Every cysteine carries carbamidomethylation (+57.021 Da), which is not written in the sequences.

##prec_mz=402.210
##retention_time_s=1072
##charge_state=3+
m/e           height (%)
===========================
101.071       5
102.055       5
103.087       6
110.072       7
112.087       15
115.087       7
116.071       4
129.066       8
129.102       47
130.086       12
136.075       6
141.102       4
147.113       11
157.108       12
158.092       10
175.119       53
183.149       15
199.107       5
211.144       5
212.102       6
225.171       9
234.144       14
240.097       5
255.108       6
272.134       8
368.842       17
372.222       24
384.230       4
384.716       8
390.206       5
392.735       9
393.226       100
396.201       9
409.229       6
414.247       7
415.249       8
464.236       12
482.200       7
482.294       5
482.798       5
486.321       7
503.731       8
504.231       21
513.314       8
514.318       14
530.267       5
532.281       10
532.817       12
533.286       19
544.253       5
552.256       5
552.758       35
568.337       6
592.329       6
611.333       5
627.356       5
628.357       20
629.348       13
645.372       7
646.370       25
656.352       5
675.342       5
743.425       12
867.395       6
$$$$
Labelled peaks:
147.113 → y_1+
234.144 → y_2+
464.236 → y_4+
592.329 → y_5+
129.102 → y_1-H2O+
130.086 → y_1-NH3+
530.267 → y_9-NH3++
240.097 → b_2-NH3+
482.200 → b_4-H2O+
101.071 → a_1+
396.201 → parent-H2O+++
102.055 → E immonium
Matches:
  QQNELKTESK | 0.90
Modified residues: none; Chemical formula: C49H85N15O20; Calculated monoisotopic mass: 1203.6095 Da; Share of listed intensity explained: 18%; Cleavages seen: 4 of 9; From protein: Sodium channel modifier 1 (Scnm1, Q8K136); Position in protein: 91-100; Protein's organism: Mus musculus; Stretches of unproven order: Q1-L5, T7-E8
Another precursor seems to contribute: RISGVNR, charge 2, m/z 401.24; its peaks: y_1+ 175.119, b_4+ 414.247, b_5+ 513.314, y_5+ 532.281, b_6+ 627.356, y_6+ 645.372

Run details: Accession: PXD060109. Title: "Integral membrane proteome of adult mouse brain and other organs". Origin (species): Mus musculus. Protease used: trypsin.